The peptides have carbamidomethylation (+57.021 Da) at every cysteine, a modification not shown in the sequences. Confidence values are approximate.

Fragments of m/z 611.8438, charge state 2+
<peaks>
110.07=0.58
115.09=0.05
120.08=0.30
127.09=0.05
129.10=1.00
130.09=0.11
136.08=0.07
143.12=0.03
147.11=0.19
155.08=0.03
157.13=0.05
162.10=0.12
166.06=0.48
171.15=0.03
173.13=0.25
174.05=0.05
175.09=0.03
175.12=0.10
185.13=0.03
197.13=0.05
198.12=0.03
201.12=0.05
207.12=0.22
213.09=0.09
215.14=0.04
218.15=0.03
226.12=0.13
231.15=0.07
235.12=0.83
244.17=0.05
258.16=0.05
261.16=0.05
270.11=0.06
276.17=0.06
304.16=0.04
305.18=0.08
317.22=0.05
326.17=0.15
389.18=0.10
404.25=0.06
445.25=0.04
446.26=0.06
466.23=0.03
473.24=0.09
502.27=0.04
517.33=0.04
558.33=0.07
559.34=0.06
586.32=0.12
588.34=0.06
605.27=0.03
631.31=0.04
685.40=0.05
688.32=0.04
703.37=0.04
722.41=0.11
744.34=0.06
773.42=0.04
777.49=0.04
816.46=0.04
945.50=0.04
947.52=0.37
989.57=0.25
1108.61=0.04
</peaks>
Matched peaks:
mz,ion
120.08,immonium F
129.10,y1-H2O
130.09,y1-NH3
136.08,immonium Y
147.11,y1
258.16,b2-H2O
276.17,b2
317.22,y3
389.18,PQY internal
446.26,y4
502.27,PQYL internal
559.34,y5
631.31,PQYLE internal
722.41,y6
947.52,y8
Assignment: KFPQYLEGIK 0.99
Molecular formula: C59H91N13O15; Monoisotopic mass: 1221.6758 Da; Cleavages seen: 6 of 9; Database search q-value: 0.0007; Organism: Spodoptera frugiperda; Order taken from the database: K1-F2, P3-Q4, G8-I9

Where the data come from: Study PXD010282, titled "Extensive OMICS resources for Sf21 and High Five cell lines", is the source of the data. The study's record names Spodoptera frugiperda and Trichoplusia ni. Sample details: strain: Sf21; material: cells; extract: tryptic peptides, high pH reversed-phase prefractionated; method: MaxQuant Andromeda peak list, HCD FTMS. The peptides result from digestion with trypsin. Processing: isotope clusters collapsed and converted to charge 1; other peaks left as measured.